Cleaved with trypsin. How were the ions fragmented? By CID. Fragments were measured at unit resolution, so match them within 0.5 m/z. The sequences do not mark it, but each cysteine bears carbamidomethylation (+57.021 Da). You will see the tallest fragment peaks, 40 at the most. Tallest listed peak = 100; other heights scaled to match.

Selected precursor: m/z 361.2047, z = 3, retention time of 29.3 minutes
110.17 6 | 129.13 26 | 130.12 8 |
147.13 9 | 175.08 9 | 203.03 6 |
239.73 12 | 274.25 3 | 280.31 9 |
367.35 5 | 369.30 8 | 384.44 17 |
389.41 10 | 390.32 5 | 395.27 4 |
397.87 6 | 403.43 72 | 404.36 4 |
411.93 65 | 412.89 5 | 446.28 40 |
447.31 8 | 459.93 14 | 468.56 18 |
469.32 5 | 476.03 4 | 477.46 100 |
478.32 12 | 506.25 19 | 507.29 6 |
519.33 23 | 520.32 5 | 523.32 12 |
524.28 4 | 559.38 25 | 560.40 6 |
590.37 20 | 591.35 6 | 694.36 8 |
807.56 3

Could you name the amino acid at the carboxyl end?
Residue: lysine (K).

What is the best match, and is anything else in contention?
KGEAHIGELK
Confidence: very high, 99%

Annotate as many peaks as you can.
110.17 -> H immonium; 129.13 -> y1-H2O; 147.13 -> y1; 175.08 -> b5 3+; 280.31 -> y5 2+; 369.30 -> b4-NH3; 384.44 -> y7 2+; 389.41 -> y3; 411.93 -> b8 2+; 446.28 -> y4; 447.31 -> y4 isotope; 468.56 -> b9 2+ or y9-H2O 2+; 477.46 -> y9 2+; 506.25 -> b5-NH3; 507.29 -> b5-NH3 isotope; 523.32 -> b5; 524.28 -> b5 isotope; 559.38 -> y5; 560.40 -> y5 isotope

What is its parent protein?
Ribonuclease Y 1 (rny1, Q6MNQ3, Bdellovibrio bacteriovorus), residues 133 to 142.

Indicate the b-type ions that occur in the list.
b5 and b8.

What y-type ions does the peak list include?
y1, y3, y4, y5, y7 and y9.